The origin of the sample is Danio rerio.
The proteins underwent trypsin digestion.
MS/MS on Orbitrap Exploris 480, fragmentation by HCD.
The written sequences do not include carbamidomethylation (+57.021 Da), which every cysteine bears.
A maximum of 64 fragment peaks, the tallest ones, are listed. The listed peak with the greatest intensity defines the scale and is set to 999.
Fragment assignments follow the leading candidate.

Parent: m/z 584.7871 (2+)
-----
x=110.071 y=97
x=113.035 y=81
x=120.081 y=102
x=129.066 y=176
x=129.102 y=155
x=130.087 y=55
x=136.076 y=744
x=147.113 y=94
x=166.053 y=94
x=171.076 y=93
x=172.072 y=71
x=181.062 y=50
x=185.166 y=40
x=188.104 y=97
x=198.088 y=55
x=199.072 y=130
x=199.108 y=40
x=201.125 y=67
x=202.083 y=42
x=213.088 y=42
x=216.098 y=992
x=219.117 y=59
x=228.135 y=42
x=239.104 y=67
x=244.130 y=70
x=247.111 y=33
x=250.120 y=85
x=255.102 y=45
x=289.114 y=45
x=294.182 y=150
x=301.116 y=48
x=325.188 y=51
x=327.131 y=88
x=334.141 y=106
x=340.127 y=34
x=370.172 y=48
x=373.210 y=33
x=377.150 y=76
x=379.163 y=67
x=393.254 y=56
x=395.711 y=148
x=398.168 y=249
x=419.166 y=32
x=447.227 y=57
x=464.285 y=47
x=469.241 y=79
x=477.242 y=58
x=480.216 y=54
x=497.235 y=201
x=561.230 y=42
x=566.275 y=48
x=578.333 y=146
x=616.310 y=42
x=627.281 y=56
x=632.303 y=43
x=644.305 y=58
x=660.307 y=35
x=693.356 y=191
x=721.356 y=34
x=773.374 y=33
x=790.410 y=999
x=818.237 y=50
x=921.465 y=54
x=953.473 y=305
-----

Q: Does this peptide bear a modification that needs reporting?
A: No reportable modification.

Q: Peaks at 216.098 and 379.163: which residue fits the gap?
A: They sit 163.065 apart, and that matches tyrosine (Y) (residue mass 163.063).

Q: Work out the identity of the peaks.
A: 147.113 is y1, 294.182 is y2, 393.254 is y3, 464.285 is y4, 578.333 is y5, 693.356 is y6, 790.410 is y7, 395.711 is y7(2+), 953.473 is y8, 477.242 is y8(2+), 216.098 is b2, 379.163 is b3, 129.102 is y1-H2O, 130.087 is y1-NH3, 198.088 is b2-H2O, 199.072 is b2-NH3, 188.104 is a2, 213.088 is int(PD), 301.116 is int(DNA), 327.131 is int(PDN), 398.168 is int(PDNA), 497.235 is int(PDNAV), 644.305 is int(PDNAVF), 120.081 is F immonium, 136.076 is Y immonium

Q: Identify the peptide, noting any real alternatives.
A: TNYPDNAVFK - 99%